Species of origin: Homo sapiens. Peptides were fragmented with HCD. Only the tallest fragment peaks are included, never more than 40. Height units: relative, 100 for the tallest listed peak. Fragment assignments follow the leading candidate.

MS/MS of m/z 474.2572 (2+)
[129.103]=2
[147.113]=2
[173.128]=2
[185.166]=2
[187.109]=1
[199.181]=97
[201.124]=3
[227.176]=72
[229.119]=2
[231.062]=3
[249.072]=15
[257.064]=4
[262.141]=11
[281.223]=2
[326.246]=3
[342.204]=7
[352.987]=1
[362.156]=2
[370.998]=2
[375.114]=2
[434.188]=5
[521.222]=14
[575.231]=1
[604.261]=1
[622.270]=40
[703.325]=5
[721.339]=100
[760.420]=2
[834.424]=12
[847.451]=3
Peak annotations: 147.113 = y1 +K | 262.141 = y2 +D | 434.188 = y4 +GD | 521.222 = y5 +S | 622.270 = y6 +T | 721.339 = y7 +V | 834.424 = y8 +L | 227.176 = b2 +IL | 326.246 = b3 +V | 129.103 = y1-H2O | 604.261 = y6-H2O | 703.325 = y7-H2O | 199.181 = a2 | 173.128 = VT-CO internal | 201.124 = VT internal | 231.062 = DD internal | 375.114 = SGDD internal
Hits:
1) ILVTSGDDK - 0.99
Calculated mass: 946.4971 Da | Backbone bonds with an ion: 7 of 8 | From protein: Calcium-activated chloride channel regulator 2 (CLCA2, Q9UQC9) | Protein positions: 416-424 | Protein's organism: Homo sapiens